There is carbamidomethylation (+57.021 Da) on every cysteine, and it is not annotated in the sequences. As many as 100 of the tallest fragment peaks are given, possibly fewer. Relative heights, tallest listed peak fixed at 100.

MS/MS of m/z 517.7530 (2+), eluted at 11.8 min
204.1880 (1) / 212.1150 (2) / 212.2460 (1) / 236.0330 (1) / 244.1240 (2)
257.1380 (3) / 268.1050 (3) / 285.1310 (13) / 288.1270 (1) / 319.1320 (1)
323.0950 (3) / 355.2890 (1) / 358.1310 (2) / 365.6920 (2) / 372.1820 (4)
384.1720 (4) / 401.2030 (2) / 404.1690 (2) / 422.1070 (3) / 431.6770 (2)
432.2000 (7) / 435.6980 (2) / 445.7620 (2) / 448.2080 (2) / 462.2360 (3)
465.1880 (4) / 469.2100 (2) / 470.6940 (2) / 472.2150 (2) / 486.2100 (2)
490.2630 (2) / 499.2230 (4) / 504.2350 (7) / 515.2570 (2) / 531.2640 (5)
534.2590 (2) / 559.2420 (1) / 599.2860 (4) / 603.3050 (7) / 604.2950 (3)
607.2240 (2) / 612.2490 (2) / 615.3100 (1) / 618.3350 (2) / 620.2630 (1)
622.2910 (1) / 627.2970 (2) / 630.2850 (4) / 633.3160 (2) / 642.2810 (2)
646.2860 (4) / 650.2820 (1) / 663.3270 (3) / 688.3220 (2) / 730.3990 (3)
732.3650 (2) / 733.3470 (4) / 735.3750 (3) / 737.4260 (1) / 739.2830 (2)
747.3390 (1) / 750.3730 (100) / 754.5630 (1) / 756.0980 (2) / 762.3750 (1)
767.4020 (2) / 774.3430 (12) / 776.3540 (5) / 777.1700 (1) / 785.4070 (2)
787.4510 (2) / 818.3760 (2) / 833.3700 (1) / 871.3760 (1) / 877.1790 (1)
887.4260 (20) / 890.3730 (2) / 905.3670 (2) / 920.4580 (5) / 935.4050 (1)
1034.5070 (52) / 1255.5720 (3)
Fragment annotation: 750.3730 [y6]; 887.4260 [y7]; 285.1310 [b2]; 774.3430 [b6]; 504.2350 [y4]; 603.3050 [y5]; 432.2000 [b3]; 531.2640 [b4]; 372.1820 [y3-NH3]; 499.2230 [internal HFVD]; 646.2860 [b5]; 733.3470 [y6-NH3]; 257.1380 [a2]; 732.3650 [y6-H2O]; 358.1310 [internal DQN]; 435.6980 [b7-H2O 2+]; 244.1240 [y2-NH3]; 871.3760 [b7-NH3]
Peptide: FHFVDQNK 0.99
Calculated monoisotopic mass: 1033.4981 Da
Matched intensity: 52%
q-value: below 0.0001
Protein match: Carboxypeptidase (PDIGIT_LOCUS4677, A0A9W4UCA2)
Species: Periconia digitata
Observed mass: 1033.491 Da
Order not shown by the fragments: N7-K8

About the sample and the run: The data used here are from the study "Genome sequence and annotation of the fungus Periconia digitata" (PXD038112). The material is from Periconia digitata. Experimental condition: strain: Y3 (CNCM I-4278); material: mycelium. Digestion: trypsin. Instrument of acquisition: timsTOF Pro.